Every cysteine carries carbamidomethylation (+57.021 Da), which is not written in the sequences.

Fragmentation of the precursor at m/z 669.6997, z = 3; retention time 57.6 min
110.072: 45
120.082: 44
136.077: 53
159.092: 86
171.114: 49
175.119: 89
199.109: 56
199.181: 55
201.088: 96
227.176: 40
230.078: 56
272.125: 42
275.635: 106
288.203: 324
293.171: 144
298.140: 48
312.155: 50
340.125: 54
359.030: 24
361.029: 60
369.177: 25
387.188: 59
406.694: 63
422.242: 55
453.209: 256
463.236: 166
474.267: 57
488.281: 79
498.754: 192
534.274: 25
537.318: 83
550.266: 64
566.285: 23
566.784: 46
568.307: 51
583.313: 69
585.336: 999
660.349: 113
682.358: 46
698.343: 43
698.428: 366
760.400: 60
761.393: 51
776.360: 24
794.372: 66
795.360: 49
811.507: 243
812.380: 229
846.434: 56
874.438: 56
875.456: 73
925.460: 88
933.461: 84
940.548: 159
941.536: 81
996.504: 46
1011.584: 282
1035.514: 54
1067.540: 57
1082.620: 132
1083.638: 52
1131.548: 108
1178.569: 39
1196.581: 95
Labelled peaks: 171.114 -> a2, 175.119 -> y1, 199.109 -> b2, 199.181 -> internal IL-CO, 201.088 -> internal AE, 227.176 -> internal IL, 230.078 -> internal DN, 272.125 -> internal AAE, 288.203 -> y2, 293.171 -> y5++, 298.140 -> internal PAE, 312.155 -> internal PVD, 369.177 -> b4-H2O, 387.188 -> b4, 488.281 -> y4, 568.307 -> y5-NH3, 583.313 -> b6, 585.336 -> y5, 698.343 -> b7, 698.428 -> y6, 794.372 -> b8-H2O, 795.360 -> b8-NH3, 811.507 -> y7, 812.380 -> b8, 925.460 -> b9, 940.548 -> y8, 996.504 -> b10, 1011.584 -> y9, 1067.540 -> b11, 1082.620 -> y10, 1178.569 -> b12-H2O, 1196.581 -> b12
Potential peptides:
#1 PTSTPVDNLAAEILPAELR - very high, 99%
PTMs: none; Elemental formula: C88H147N23O30; Protein: Protein Hook homolog 2 (HOOK2, Q96ED9); Residues: 440-458; Precursor neutral mass: 2006.077 Da

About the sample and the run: The origin of the sample is Homo sapiens. Precursors were fragmented using HCD.